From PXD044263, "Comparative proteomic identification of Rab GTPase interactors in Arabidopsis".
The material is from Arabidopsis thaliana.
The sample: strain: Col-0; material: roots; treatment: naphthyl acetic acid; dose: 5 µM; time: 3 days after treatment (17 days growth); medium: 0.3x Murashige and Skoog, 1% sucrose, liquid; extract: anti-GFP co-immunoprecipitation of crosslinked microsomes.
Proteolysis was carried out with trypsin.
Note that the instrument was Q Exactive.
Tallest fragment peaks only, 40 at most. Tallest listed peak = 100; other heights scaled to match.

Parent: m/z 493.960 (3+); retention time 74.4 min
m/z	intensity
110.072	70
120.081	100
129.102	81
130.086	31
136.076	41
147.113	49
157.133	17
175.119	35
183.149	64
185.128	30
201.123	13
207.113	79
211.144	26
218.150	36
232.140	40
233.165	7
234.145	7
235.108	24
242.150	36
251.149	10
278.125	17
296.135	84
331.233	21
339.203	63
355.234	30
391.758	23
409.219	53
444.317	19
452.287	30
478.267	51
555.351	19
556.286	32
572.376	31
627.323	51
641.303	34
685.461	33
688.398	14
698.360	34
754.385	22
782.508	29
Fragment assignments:
  147.11 y1 +K
  218.15 y2 +A
  331.23 y3 +L
  444.32 y4 +L
  572.38 y5 +Q
  685.46 y6 +L
  782.51 y7 +P
  391.76 y7(2+)
  296.14 b3 +SAH
  409.22 b4 +L
  556.29 b5 +F
  627.32 b6 +A
  698.36 b7 +A
  129.10 y1-H2O
  130.09 y1-NH3
  201.12 y2-NH3
  555.35 y5-NH3
  688.40 y13-NH3(2+)
  278.13 b3-H2O
  157.13 internal-LA-CO
  183.15 internal-PL-CO
  185.13 internal-LA
  211.14 internal-PL
  242.15 internal-LQ
  251.15 internal-HL
  339.20 internal-PLQ
  355.23 internal-LQL
  452.29 internal-PLQL
  110.07 H immonium
  120.08 F immonium
Leading candidate: SAHLFAAPLQLLAK, 99%
Explained intensity: 77%
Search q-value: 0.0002
Taxon: Arabidopsis thaliana
Measured neutral mass: 1478.858 Da
Order not shown by the fragments: S1-H3